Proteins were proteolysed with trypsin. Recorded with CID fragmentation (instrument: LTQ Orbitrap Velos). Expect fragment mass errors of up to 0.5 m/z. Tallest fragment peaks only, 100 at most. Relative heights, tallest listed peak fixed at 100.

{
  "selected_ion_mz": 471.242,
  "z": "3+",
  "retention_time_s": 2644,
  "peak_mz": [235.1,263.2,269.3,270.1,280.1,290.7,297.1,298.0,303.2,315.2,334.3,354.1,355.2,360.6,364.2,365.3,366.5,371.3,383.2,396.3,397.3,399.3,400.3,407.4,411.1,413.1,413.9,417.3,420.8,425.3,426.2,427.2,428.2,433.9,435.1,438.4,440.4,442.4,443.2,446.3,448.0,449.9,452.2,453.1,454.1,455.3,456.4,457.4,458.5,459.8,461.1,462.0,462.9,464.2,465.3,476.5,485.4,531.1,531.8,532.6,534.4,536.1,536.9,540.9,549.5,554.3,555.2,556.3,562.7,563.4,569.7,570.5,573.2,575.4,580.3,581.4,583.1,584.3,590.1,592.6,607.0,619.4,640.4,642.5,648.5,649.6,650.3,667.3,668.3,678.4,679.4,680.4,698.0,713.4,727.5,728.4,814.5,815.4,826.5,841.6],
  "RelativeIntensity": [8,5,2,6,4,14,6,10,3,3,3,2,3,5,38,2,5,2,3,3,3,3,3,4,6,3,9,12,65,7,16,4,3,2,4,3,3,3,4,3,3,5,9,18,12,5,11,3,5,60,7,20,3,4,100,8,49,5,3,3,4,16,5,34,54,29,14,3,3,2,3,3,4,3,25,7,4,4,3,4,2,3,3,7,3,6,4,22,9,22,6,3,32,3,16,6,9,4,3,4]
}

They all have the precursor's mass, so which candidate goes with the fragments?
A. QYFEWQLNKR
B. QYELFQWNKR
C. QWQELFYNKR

The peptide is QWQELFYNKR (C).

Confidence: 99%
Labelled peaks: 290.7 is y4++; 298.0 is b2-NH3; 303.2 is y2; 315.2 is b2; 364.2 is y5++; 417.3 is y3; 420.8 is y6++; 426.2 is b3-NH3; 427.2 is b3-NH3 isotope; 443.2 is b3; 465.3 is p-H2O+++; 476.5 is y7-H2O++; 485.4 is y7++; 549.5 is y8++; 554.3 is b4-H2O; 555.2 is b4-H2O isotope; 580.3 is y4; 581.4 is y4 isotope; 667.3 is b5-H2O; 668.3 is b5-H2O isotope; 727.5 is y5; 728.4 is y5 isotope; 814.5 is b6-H2O; 815.4 is b6-H2O isotope